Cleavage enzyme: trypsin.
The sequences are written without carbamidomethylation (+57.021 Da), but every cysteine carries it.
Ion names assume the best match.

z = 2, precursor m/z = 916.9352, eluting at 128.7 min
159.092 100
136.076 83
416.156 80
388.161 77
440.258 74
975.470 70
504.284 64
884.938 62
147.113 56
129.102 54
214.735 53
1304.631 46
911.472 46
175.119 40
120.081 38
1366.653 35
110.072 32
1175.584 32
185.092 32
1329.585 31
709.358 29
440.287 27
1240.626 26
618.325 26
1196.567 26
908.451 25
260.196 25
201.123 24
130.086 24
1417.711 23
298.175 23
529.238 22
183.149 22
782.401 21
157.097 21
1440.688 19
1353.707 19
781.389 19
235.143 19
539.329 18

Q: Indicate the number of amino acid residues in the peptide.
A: Length: 16 residues.

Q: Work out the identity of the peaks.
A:
m/z 147.113: y_1
m/z 260.196: y_2
m/z 504.284: y_4
m/z 618.325: y_5
m/z 781.389: y_6
m/z 975.470: y_8
m/z 1175.584: y_10
m/z 1304.631: y_11
m/z 1417.711: y_12
m/z 709.358: y_12++
m/z 416.156: b_4
m/z 529.238: b_5
m/z 1329.585: b_12
m/z 129.102: y_1-H2O
m/z 130.086: y_1-NH3
m/z 440.287: y_4-CH4SO
m/z 911.472: y_8-CH4SO
m/z 1240.626: y_11-CH4SO
m/z 1353.707: y_12-CH4SO
m/z 388.161: a_4
m/z 884.938: precursor-CH4SO++
m/z 201.123: internal-SI
m/z 110.072: imm. H
m/z 136.076: imm. Y
m/z 159.092: imm. W

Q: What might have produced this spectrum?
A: DGGWIESIGHYNPM(+15.99)IK
Certainty: 99%
Competing matches: none found

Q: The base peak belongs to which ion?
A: The ion observed at m/z 159.092 is imm. W. It represents the immonium ion of tryptophan.